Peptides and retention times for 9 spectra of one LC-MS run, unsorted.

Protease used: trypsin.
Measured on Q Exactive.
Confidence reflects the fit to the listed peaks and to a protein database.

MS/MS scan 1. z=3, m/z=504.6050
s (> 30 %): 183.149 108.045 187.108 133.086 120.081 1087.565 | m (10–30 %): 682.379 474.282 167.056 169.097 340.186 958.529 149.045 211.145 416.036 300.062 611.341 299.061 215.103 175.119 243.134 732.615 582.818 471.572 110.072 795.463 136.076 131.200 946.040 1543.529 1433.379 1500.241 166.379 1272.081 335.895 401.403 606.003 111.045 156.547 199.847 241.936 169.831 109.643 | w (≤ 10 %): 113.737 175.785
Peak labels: imm. H 110.07; imm. Y 136.08; y1 175.12; a2 187.11; b2 215.10; PIE internal 340.19; y3 474.28; y4 611.34; y5 682.38; y6 795.46; y7 958.53; y8 1087.57
Putative peptide: VDPIEYLAHWLR (prob. 0.99)
Recorded at 107.9 min

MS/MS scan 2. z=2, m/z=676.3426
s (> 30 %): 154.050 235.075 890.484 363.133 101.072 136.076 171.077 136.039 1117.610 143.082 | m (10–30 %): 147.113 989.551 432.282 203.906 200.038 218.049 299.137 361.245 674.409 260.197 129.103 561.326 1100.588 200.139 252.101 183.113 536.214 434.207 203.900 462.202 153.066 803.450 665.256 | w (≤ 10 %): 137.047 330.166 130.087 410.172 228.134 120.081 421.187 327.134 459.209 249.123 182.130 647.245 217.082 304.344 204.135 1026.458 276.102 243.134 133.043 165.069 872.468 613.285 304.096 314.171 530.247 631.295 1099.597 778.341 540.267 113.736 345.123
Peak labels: imm. Q 101.07; y1-H2O 129.10; y1-NH3 130.09; y1 147.11; b2-CH4SO 171.08; QV-CO internal 200.14; SE internal 217.08; QV internal 228.13; b2 235.08; EL internal 243.13; y2 260.20; M(ox)Q internal 276.10; b3-CH4SO 299.14; LEA internal 314.17; SEL internal 330.17; b3-H2O 345.12; y3 361.25; b3 363.13; y4 432.28; a4 434.21; SELE internal 459.21; b4 462.20; y5 561.33; y6 674.41; y7 803.45; y8-H2O 872.47; y8 890.48; y9 989.55; y10-H2O 1099.60; y10-NH3 1100.59; y10 1117.61
Putative peptide: SM(ox)QVSELEATLK (prob. 0.99)
Recorded at 59.4 min

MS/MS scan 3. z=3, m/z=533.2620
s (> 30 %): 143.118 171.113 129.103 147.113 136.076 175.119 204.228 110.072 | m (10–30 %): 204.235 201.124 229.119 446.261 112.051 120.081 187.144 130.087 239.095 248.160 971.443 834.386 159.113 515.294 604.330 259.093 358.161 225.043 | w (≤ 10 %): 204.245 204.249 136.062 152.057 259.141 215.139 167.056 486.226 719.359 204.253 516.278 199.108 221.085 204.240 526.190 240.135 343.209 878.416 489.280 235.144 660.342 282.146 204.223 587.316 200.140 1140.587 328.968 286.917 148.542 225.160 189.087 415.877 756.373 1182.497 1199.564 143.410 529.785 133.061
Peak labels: imm. H 110.07; y1-H2O 129.10; y1-NH3 130.09; a2 143.12; y1 147.11; b2 171.11; y2 248.16; VEE internal 358.16; y4 446.26; y9^2+ 486.23; y6 604.33; y7 719.36; y8 834.39; y9 971.44; y11 1199.56
Putative peptide: VAVEEVHDDGTPTTK (prob. 0.99)
Recorded at 33.6 min

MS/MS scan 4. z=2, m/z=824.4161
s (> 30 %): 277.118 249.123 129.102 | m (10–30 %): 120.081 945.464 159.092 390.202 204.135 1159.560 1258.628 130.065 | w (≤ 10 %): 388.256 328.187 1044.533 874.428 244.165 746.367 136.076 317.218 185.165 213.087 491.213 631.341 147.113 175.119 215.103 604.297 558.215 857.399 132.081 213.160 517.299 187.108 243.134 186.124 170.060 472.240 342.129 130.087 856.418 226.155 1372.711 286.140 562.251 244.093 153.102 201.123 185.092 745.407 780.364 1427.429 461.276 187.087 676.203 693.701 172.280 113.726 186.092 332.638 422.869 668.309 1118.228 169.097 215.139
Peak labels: imm. F 120.08; y1-H2O 129.10; y1-NH3 130.09; y1 147.11; IV-CO internal 185.17; y2-H2O 186.12; y2-NH3 187.11; y2 204.14; IV internal 213.16; VD internal 215.10; EI-CO internal 215.14; EI internal 243.13; QD internal 244.09; a2 249.12; b2 277.12; DVA internal 286.14; y3 317.22; IVD internal 328.19; y4 388.26; b3 390.20; y5 517.30; b5 604.30; y6 631.34; y7 746.37; y8-H2O 856.42; y8-NH3 857.40; y8 874.43; y9 945.46; y10 1044.53; y11 1159.56; y12 1258.63
Putative peptide: FEIVDVAQDNEALGK (prob. 0.99)
Recorded at 72.5 min

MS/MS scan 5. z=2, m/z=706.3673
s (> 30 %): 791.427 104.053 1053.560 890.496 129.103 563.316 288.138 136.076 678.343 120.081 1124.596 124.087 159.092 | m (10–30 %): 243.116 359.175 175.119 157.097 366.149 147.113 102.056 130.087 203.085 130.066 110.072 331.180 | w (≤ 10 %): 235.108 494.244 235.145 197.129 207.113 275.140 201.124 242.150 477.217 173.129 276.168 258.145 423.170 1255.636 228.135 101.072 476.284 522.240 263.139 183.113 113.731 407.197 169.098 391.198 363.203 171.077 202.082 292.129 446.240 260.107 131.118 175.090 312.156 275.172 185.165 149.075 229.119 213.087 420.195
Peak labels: imm. M 104.05; a2 129.10; imm. Y 136.08; b2 157.10; SL-CO internal 173.13; MA-CO internal 175.09; y1 175.12; SL-H2O internal 183.11; SL internal 201.12; MA internal 203.09; AY-CO internal 207.11; ID internal 229.12; AY internal 235.11; YV-CO internal 235.15; YV internal 263.14; y2 276.17; b3 288.14; a4 331.18; b4 359.18; MAY internal 366.15; y4 476.28; a5 494.24; b5 522.24; y5 563.32; y6 678.34; y7 791.43; y8 890.50; y9 1053.56; y10 1124.60; y11 1255.64
Putative peptide: GVMAYVIDSSLTR (prob. 0.99)
Recorded at 81.2 min

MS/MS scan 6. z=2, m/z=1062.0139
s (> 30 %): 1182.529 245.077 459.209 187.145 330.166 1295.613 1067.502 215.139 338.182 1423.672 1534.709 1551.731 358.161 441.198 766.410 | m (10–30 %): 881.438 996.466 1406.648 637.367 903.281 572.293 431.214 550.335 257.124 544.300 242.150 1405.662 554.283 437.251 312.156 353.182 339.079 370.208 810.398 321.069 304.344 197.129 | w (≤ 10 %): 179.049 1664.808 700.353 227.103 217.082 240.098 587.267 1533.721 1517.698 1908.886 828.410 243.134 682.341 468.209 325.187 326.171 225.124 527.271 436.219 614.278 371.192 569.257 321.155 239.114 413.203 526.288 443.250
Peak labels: a2 187.15; b2-H2O 197.13; b2 215.14; ES internal 217.08; EI-H2O internal 225.12; IQ internal 242.15; EI internal 243.13; DE internal 245.08; QQ internal 257.12; b3-H2O 312.16; y2-NH3 321.16; b3 330.17; y2 338.18; EIQ-H2O internal 353.18; LDE internal 358.16; IQQ internal 370.21; EIQ internal 371.19; a4 431.21; y3 437.25; b4-H2O 441.20; b4 459.21; a5 544.30; y4 550.34; b5-H2O 554.28; b5 572.29; y5 637.37; b6-H2O 682.34; b6 700.35; y6 766.41; b7-H2O 810.40; b7 828.41; y7 881.44; y8 996.47; y9 1067.50; y10 1182.53; y11 1295.61; y12-H2O 1405.66; y12-NH3 1406.65; y12 1423.67; y13-H2O 1533.72; y13-NH3 1534.71; y13 1551.73; y14 1664.81; y16 1908.89
Putative peptide: TLDEIQQLDADDESLVRY (prob. 0.99)
Recorded at 83.2 min

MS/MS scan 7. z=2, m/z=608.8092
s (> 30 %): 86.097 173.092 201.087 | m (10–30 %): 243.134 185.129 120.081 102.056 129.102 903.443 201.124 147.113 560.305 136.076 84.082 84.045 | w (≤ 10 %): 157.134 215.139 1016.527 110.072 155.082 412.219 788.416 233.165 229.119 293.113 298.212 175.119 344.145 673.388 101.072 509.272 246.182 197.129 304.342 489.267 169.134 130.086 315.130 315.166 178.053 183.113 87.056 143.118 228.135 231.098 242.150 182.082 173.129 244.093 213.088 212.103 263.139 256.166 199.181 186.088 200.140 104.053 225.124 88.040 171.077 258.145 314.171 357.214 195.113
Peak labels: imm. E-H2O 84.05; imm. K-NH3 84.08; imm. L/I 86.10; imm. N 87.06; imm. D 88.04; imm. E 102.06; y1-H2O 129.10; y1-NH3 130.09; y1 147.11; IA-CO internal 157.13; a2 173.09; IA internal 185.13; AN internal 186.09; b2 201.09; LD-CO internal 201.12; EL-CO internal 215.14; EL-H2O internal 225.12; LD internal 229.12; EL internal 243.13; NE internal 244.09; y2 246.18; b3 314.17; ANE internal 315.13; LDD internal 344.15; y3-H2O 357.21; y4 489.27; y5 560.31; y6 673.39; y7 788.42; y8 903.44; y9 1016.53
Putative peptide: AELDDIANEVK (prob. 0.99)
Recorded at 60.3 min

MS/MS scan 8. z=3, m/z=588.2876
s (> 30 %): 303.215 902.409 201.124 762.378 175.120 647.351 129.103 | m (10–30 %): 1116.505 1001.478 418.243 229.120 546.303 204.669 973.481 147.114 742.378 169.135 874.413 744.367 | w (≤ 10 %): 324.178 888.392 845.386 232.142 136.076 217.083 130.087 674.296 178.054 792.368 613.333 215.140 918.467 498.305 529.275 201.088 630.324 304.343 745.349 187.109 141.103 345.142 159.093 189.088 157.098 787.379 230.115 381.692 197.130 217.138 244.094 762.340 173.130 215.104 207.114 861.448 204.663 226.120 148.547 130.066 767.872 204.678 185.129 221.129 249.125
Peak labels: GV-CO internal 129.10; GV internal 157.10; y1 175.12; VD-CO internal 187.11; DT-CO internal 189.09; a2 201.12; VD internal 215.10; DT internal 217.08; b2 229.12; TQ internal 230.12; QD internal 244.09; y2 303.22; y5^2+ 324.18; DTQ internal 345.14; y6^2+ 381.69; y3 418.24; b4 498.31; y4-NH3 529.28; y4 546.30; b5 613.33; y5-NH3 630.32; y5 647.35; b6 742.38; y6-H2O 744.37; y6-NH3 745.35; y6 762.38; y13^2+ 767.87; b7 845.39; y7 861.45; a8 874.41; b8 902.41; y8 918.47; a9 973.48; b9 1001.48; b10 1116.51
Putative peptide: DLIRDECGVDTQDKR (prob. 0.99)
Recorded at 45.6 min

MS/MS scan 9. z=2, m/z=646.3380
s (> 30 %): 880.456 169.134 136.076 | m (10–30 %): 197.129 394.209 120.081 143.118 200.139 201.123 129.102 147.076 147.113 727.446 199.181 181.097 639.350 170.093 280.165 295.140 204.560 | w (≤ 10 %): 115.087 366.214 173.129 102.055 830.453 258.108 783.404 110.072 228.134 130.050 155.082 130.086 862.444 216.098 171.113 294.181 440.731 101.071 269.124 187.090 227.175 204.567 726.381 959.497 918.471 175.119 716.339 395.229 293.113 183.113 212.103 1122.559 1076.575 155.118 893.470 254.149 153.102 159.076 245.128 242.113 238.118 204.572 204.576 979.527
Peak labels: imm. F 120.08; y1-H2O 129.10; y1-NH3 130.09; y1 147.11; b3 216.10; PGS internal 242.11; VPG internal 254.15; y2 294.18; b4-H2O 295.14; b5-H2O 394.21; y3 395.23; y8^2+ 440.73; y5 639.35; y6 726.38; y7 783.40; y8-H2O 862.44; y8 880.46; y9 979.53; y10 1076.58
Putative peptide: GGTPVPGSPFTFK (prob. 0.99)
Recorded at 69.0 min